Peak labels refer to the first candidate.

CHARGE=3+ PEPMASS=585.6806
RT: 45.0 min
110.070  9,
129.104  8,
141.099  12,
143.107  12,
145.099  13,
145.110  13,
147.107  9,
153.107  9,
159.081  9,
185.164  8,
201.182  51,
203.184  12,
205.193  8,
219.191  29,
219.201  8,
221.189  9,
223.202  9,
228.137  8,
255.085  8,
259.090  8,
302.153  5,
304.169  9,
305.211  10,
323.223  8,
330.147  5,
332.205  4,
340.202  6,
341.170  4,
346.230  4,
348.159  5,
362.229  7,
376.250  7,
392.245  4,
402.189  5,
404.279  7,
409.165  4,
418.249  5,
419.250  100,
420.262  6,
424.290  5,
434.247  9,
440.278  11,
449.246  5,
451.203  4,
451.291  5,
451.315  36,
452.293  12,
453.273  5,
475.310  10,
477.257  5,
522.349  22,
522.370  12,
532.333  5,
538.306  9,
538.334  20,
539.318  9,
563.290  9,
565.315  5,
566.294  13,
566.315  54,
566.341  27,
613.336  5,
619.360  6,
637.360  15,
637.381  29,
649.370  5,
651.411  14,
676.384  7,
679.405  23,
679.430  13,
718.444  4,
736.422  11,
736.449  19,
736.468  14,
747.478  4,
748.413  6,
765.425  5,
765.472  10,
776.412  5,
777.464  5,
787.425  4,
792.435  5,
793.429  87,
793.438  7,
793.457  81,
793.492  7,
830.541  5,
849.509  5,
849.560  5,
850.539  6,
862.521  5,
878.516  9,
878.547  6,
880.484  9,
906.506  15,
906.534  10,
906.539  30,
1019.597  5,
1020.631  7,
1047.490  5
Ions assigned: cleaved tag at 305.21, b(1) at 419.25, internal-NILV at 440.28, y(1) at 451.32, y(2) at 522.35, a(2) at 538.33, b(2) at 566.32, y(3)-H2O at 619.36, y(3) at 637.38, a(3) at 651.41, b(3) at 679.41, y(4)-H2O at 718.44, y(4) at 736.45, b(4)-NH3 at 776.41, b(4) at 793.46, y(5) at 849.56, a(5) at 878.55, b(5) at 906.53, b(6) at 1019.60
Best hit: (itraq8)-NFLNILVDAK(itraq8) (confident)
Modifications: an iTRAQ 8-plex tag on the N-terminus and an iTRAQ 8-plex tag on K10
Molecular formula: C67[13C]14H135N19[15N]2O21
Calculated monoisotopic mass: 1754.0552 Da
Precursor mass error: -20.0 ppm
Backbone bonds with an ion: 9 of 9
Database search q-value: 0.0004
Stretches of unproven order: none

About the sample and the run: The biological source of the sample is Arachis hypogaea. Cleavage enzyme: trypsin. Instrument for these spectra: TripleTOF 5600.